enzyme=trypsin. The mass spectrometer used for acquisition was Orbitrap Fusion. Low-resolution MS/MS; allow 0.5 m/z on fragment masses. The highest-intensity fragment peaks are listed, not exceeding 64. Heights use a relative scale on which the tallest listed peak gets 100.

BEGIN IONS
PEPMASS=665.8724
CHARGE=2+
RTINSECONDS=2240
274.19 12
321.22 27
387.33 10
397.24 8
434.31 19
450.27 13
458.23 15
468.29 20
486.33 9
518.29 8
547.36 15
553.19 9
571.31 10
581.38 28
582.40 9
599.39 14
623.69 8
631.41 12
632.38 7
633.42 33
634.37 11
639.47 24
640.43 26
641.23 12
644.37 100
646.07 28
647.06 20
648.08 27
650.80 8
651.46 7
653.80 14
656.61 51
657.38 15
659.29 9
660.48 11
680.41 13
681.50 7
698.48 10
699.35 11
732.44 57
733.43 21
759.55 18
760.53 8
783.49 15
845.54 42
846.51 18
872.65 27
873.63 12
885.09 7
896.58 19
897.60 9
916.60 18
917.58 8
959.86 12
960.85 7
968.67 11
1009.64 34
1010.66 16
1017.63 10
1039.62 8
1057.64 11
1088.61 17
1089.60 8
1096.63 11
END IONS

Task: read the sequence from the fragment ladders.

The precursor sits at m/z 665.8724 with charge 2+, so the neutral mass is 1329.730 Da.

From the C-terminus, the y series, with water plus one proton (19.018) as its origin:
y2 274.19: +255.17 = a mass that would fit R + V
y3 387.33: +113.14 = L/I
y4 518.29: +130.96 = M
y5 633.42: +115.13 = D
y6 732.44: +99.02 = V
y7 845.54: +113.10 = L/I
y8 916.60: +71.06 = A
y9 1017.63: +101.03 = T
y10 1088.61: +70.98 = A
Last y -> MH+ (whole peptide): 242.13 = a mass that would fit E + L/I, or K/Q + N

b ions: N-terminus first, starting mass one proton (1.007):
b? 486.33: +485.32 = a stretch of undetermined residues
b? 599.39: +113.06 = L/I
b? 698.48: +99.09 = V
b? 1057.64: +359.16 = a stretch of undetermined residues
Gap from the last b ion to MH+ - H2O: 255.09 = a mass that would fit R + V

These singly charged ions give only part of the sequence: <242.13>ATALVDML<255.17>. L = Leu or Ile.

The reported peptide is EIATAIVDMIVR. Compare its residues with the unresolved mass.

242.13 = EI (calculated 242.127)
255.17 = VR (calculated 255.170)
The peptide's calculated mass is 1329.733 Da.

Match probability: 0.99
Fragment annotation: 274.19: y2; 387.33: y3; 397.24: b4-H2O; 458.23: a5; 468.29: b5-H2O; 486.33: b5; 518.29: y4; 581.38: b6-H2O; 582.40: b6-H2O 13C; 599.39: b6; 633.42: y5; 634.37: y5 13C; 656.61: precursor-H2O++; 680.41: b7-H2O; 681.50: b7-H2O 13C; 698.48: b7; 732.44: y6; 733.43: y6 13C; 845.54: y7; 846.51: y7 13C; 916.60: y8; 917.58: y8 13C; 1017.63: y9; 1039.62: b10-H2O; 1057.64: b10; 1088.61: y10; 1089.60: y10 13C